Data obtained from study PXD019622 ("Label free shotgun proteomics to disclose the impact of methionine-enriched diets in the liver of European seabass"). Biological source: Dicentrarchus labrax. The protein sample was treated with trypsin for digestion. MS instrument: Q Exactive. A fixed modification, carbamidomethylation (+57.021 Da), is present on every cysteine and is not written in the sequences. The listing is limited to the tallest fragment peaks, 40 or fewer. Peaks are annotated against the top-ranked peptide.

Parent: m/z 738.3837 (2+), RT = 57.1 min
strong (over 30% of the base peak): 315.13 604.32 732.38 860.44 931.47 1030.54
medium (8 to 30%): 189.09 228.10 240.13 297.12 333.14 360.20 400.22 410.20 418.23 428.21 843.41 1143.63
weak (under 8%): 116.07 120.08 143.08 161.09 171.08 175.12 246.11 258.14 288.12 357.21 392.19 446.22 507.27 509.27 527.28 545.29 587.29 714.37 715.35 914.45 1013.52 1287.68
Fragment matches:
175.12  y1
360.20  y4
507.27  y5
604.32  y6
732.38  y7
860.44  y8
931.47  y9
1030.54  y10
1143.63  y11
1287.68  y13
189.09  b2
246.11  b3
333.14  b4
446.22  b5
545.29  b6
587.29  y6-NH3
715.35  y7-NH3
843.41  y8-NH3
914.45  y9-NH3
1013.52  y10-NH3
171.08  b2-H2O
228.10  b3-H2O
315.13  b4-H2O
428.21  b5-H2O
527.28  b6-H2O
161.09  a2
418.23  a5
240.13  int. GSI-H2O
258.14  int. GSI
357.21  int. GSIV
120.08  Imm-F
Proposed peptide: STGSIVAQQPFGGAR [0.99]
Mods: none | Mass error: +0.0 ppm | Backbone bonds with an ion: 11 of 14 | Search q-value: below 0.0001 | Order not fixed by the main ion series: S1-T2, G12-A14